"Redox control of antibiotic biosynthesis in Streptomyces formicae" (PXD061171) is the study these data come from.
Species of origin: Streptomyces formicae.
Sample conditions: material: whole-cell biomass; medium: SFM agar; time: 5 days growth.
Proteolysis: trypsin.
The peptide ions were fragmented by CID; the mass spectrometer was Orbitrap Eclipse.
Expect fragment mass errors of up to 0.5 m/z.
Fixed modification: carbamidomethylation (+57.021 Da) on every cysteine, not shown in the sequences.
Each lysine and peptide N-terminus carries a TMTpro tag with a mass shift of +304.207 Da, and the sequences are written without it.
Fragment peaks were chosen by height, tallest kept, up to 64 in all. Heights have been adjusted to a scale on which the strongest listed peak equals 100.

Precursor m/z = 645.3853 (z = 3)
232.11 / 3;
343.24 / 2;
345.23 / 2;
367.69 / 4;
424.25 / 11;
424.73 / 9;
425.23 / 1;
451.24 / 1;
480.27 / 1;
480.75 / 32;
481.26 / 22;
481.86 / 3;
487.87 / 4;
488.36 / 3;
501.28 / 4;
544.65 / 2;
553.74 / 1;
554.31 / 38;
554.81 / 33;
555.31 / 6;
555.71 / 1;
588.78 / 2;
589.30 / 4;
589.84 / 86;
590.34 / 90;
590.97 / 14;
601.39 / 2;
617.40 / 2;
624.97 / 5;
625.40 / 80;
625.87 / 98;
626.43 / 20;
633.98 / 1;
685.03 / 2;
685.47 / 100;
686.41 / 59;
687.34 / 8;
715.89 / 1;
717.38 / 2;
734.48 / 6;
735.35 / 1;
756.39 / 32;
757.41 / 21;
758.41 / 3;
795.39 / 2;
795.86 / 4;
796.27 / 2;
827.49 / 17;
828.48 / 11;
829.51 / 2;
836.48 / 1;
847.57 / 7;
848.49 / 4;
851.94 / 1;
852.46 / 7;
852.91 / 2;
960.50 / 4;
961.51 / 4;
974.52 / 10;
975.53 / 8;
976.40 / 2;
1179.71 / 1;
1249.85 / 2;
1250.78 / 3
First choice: TQTVLLFAAPSGVIGR 99%
Calculated mass: 1933.1321 Da
Error: +1.0 ppm
Bond coverage: 9 of 15
Species: Streptomyces formicae
Peaks accounted for: 232.11 y2 | 343.24 y7++ | 345.23 y3 | 424.25 b5++ | 487.87 y10++ | 501.28 y5 | 590.34 b8++ | 617.40 b3-H2O | 625.87 b9++ | 685.47 y7 | 734.48 b4 | 735.35 b4 13C | 756.39 y8 | 827.49 y9 | 828.48 y9 13C | 847.57 b5 | 848.49 b5 13C | 960.50 b6 | 974.52 y10 | 1249.85 b9